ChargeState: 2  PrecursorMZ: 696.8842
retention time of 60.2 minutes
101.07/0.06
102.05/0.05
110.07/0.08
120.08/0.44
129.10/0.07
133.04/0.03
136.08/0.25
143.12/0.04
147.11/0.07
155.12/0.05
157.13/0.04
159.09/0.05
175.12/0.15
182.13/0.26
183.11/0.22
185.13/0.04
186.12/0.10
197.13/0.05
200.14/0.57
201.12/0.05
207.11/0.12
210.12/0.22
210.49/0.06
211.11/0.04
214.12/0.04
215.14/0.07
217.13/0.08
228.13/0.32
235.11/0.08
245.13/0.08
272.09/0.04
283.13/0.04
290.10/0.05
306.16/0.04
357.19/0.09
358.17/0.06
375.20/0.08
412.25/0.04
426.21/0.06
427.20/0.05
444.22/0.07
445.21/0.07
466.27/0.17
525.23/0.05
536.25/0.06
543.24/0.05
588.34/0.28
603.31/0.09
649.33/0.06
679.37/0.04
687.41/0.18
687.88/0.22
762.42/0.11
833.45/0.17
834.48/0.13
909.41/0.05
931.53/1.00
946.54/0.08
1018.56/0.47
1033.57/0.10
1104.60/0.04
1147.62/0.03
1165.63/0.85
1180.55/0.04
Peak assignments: y1 +R 175.12 | y5 588.34 | y6 +V 687.41 | y7 +F 834.48 | y8 +P 931.53 | y8(2+) 466.27 | y9 +S 1018.56 | y10 +F 1165.63 | b2 +QV 228.13 | b3 +F 375.20 | y10-18 1147.62 | b2-18 210.12 | b2-17 211.11 | b3-18 357.19 | b3-17 358.17 | b4-18 444.22 | b4-17 445.21 | a1 101.07 | a2 200.14 | p-18(2+) 687.88 | int FS-28 207.11 | int PF-28 217.13 | int FS 235.11 | int PF 245.13 | F immonium 120.08
Best match: QVFSPFVSQVVR
Probability: 99%
Elemental formula: C65H101N17O17
Theoretical neutral mass: 1391.7561 Da
Cleavages seen: 7 of 11
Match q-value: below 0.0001
Measured neutral mass: 1391.754 Da
Order not shown by the fragments: Q1-V2, S8-V11

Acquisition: organism=Actinia fragacea. Recorded for this sample: material: nematocysts; extract: SDT buffer protein extract, trypsin digest. Enzymatic digestion was performed using trypsin. Data were collected on Q Exactive HF.